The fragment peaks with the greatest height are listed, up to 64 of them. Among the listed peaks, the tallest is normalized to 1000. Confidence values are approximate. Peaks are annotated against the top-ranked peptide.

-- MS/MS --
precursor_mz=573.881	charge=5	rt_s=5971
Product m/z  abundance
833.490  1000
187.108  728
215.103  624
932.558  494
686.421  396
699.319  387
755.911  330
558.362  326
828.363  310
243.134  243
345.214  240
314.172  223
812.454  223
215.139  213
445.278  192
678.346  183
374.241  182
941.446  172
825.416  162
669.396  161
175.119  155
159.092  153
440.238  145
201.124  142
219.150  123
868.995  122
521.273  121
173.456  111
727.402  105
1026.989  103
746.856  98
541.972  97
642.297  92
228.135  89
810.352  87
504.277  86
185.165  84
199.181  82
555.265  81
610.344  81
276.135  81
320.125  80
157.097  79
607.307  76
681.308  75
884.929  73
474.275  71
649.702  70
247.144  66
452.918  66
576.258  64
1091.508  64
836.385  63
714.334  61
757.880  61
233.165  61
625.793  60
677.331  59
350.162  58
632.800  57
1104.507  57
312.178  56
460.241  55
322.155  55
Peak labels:
mz,ion
175.12,y_1 +R
312.18,y_2 +H
440.24,y_3 +Q
555.27,y_4 +D
642.30,y_5 +S
699.32,y_6 +G
350.16,y_6^2
828.36,y_7 +E
941.45,y_8 +L
1104.51,y_9 +Y
1026.99,y_17^2
1091.51,y_18^2 +E
157.10,b_2 +GV
681.31,y_6-18
810.35,y_7-18
159.09,immonium W
Sequence: GVLEVWEGLHRPC(cam)DLYLEGSDQHR, probability 99%
Cleavages seen: 12 of 23 | Taxon: Fusobacterium nucleatum | Residues whose order the peaks leave open: G1-V2, L3-W6, G8-L15

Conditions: The sample derives from Fusobacterium nucleatum subsp. nucleatum ATCC 23726. enzyme=trypsin. Peptides were fragmented with HCD and the spectra were recorded on Orbitrap Fusion.